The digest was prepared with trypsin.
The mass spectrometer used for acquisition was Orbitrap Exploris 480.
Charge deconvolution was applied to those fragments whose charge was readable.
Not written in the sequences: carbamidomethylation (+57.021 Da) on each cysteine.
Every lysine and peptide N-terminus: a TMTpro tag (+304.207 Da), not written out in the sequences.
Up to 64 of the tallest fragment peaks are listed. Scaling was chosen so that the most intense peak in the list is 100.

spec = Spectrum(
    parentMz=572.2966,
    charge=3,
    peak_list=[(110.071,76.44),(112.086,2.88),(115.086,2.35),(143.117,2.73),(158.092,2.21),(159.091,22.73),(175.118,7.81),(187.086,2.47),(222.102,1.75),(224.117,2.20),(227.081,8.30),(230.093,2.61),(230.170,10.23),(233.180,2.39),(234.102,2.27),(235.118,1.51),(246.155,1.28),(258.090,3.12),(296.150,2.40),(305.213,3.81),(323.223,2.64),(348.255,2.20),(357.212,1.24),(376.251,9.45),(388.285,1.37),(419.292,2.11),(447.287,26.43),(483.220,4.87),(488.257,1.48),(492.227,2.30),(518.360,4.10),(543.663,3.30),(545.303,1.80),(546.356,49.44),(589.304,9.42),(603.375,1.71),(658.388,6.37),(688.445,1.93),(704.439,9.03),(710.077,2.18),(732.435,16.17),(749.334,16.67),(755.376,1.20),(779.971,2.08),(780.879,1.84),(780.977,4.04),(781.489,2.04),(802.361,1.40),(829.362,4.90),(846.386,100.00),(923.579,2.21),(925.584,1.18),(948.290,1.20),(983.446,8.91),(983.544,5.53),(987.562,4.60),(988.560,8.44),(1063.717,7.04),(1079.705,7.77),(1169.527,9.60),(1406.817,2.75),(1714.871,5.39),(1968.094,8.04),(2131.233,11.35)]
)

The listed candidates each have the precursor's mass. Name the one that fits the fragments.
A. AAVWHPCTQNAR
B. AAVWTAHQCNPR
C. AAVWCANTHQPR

It is A, AAVWHPCTQNAR.

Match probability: 0.99
Annotated peaks: 175.12 (y1), 246.16 (y2), 488.26 (y4), 589.30 (y5), 749.33 (y6), 846.39 (y7), 983.45 (y8), 492.23 (y8^2), 1169.53 (y9), 376.25 (b1), 447.29 (b2), 546.36 (b3), 732.44 (b4), 158.09 (y1-NH3), 829.36 (y7-NH3), 483.22 (y8-H2O^2), 348.26 (a1), 419.29 (a2), 518.36 (a3), 704.44 (a4), 1714.87 (p), 230.09 (int. PC-CO), 235.12 (int. HP), 258.09 (int. PC), 110.07 (imm(H)), 112.09 (imm(R-NH3)), 159.09 (imm(W)), 305.21 (tag ion)